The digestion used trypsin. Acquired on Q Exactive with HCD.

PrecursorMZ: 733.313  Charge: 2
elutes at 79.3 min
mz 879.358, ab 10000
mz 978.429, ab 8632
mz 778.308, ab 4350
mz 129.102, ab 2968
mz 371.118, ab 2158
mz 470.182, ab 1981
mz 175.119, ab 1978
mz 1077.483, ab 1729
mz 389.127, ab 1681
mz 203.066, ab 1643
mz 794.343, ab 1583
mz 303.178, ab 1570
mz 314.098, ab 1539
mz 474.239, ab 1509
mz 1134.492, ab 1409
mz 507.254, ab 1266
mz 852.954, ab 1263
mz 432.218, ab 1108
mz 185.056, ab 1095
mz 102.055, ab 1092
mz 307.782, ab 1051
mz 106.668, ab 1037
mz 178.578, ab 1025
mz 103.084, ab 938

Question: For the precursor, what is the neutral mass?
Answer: 1464.611 Da, obtained as 2 × (m/z − 1.00728).

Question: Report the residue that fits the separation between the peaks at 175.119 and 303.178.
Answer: The gap amounts to 128.059; the matching residue is glutamine (Q) at residue mass 128.059.

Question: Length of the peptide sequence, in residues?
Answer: The peptide has 13 residues.

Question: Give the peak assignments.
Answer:
- y1, 175.119
- y2, 303.178
- y3, 432.218
- y6, 778.308
- y7, 879.358
- y8, 978.429
- y9, 1077.483
- b2, 203.066
- b4, 389.127
- b2-18, 185.056
- b3-18, 314.098
- b4-18, 371.118
- b5-18, 470.182
- immonium E, 102.055

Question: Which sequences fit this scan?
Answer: DSEGVVTC(+57.02)ADEQR
Confidence: near certain, 99%

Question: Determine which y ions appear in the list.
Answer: y1, y2, y3, y6, y7, y8 and y9.

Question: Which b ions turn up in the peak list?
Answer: b2 and b4.

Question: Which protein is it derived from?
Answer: E1 ubiquitin-activating enzyme (TRIADDRAFT_25768, B3RWM5, Trichoplax adhaerens), residues 186 to 198.

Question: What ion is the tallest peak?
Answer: What appears at m/z 879.358 is y7, namely the last 7 residues (TCADEQR), charge 1+.